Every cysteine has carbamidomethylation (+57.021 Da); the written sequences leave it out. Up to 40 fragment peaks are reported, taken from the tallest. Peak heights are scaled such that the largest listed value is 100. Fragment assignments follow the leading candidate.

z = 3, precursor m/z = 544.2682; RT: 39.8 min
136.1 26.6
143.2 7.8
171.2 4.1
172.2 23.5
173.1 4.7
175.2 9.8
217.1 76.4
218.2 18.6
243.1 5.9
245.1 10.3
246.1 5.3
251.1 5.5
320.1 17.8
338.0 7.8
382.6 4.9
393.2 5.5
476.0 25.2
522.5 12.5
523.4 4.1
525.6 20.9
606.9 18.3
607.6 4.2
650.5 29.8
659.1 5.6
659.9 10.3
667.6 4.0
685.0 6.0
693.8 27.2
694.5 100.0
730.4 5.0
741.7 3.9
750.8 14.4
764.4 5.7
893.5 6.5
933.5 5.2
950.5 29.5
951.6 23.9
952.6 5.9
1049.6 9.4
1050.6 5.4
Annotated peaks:
175.2	y(1)
393.2	y(3)
522.5	y(4)
764.4	y(6)
893.5	y(7)
950.5	y(8)
476.0	y(8)^2
1049.6	y(9)
525.6	y(9)^2
606.9	y(10)^2
750.8	y(13)^2
245.1	b(2)
933.5	y(8)-17
217.1	a(2)
650.5	y(5) or y(11)^2
136.1	Imm-Y
523.4	y(4) iso1
1050.6	y(9) iso1
Interpretation: MISSYVGENKEFAR
Confidence in the match: 99%
Other candidates: none
Modified residues: none | Formula: C71H111N19O23S | Mass error: +0.4 ppm | Share of listed intensity explained: 51% | Bonds covered: 10 of 13 | Precursor neutral mass: 1629.783 Da | Order not fixed by the main ion series: N9-K10, F12-A13

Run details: Species of origin: Methylorubrum extorquens PA1. The digesting enzyme was trypsin. MS/MS on Orbitrap Fusion, fragmentation by HCD. Fragment m/z values are accurate only to about 0.5.